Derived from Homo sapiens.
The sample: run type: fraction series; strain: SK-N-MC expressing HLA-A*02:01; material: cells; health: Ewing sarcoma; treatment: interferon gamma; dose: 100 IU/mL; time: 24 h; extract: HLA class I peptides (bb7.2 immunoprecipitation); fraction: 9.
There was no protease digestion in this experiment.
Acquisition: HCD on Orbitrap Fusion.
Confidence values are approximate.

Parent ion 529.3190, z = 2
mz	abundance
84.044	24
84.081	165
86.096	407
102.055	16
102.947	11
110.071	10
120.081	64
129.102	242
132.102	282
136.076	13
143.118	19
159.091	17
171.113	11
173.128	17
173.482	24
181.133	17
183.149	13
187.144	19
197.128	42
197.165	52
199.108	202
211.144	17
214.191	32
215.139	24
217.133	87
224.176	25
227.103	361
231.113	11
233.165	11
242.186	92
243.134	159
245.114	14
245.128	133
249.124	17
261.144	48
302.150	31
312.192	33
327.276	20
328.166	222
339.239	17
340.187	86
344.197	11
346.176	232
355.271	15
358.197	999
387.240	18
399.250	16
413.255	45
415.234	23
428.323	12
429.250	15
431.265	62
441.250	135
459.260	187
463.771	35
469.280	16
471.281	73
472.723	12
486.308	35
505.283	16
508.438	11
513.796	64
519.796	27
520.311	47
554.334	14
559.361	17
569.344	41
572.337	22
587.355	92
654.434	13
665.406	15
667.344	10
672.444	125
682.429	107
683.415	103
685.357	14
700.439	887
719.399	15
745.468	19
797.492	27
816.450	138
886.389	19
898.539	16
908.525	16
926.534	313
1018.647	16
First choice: KLPFTIPEL (0.99)
Modifications: none | Formula: C52H84N10O13 | Monoisotopic mass: 1056.6219 Da | Explained intensity: 85% | Cleavages seen: 7 of 8 | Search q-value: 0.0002 | Residues the ladder does not order: K1-L2
Fragment ions: 132.102 is y(1) | 261.144 is y(2) | 358.197 is y(3) | 471.281 is y(4) | 719.399 is y(6) | 816.450 is y(7) | 242.186 is b(2) | 339.239 is b(3) | 486.308 is b(4) | 587.355 is b(5) | 700.439 is b(6) | 797.492 is b(7) | 399.250 is b(7)^2 | 926.534 is b(8) | 463.771 is b(8)^2 | 243.134 is y(2)-18 | 340.187 is y(3)-18 | 224.176 is b(2)-18 | 469.280 is b(4)-17 | 569.344 is b(5)-18 | 682.429 is b(6)-18 | 683.415 is b(6)-17 | 908.525 is b(8)-18 | 214.191 is a(2) | 559.361 is a(5) | 672.444 is a(6) | 898.539 is a(8) | 520.311 is parent-18^2 | 183.149 is int. LP-28 | 187.144 is int. TI-28 | 197.128 is int. TI-18 | 199.108 is int. PE-28 | 211.144 is int. LP | 215.139 is int. TI | 217.133 is int. PF-28 | 227.103 is int. PE | 231.113 is int. FT-18 | 245.128 is int. PF | 249.124 is int. FT | 312.192 is int. TIP | 328.166 is int. PFT-18 | 346.176 is int. PFT | 459.260 is int. LPFT | 685.357 is int. PFTIPE | 84.044 is imm E-18 | 84.081 is imm K-17 | 86.096 is imm L/I | 102.055 is imm E | 120.081 is imm F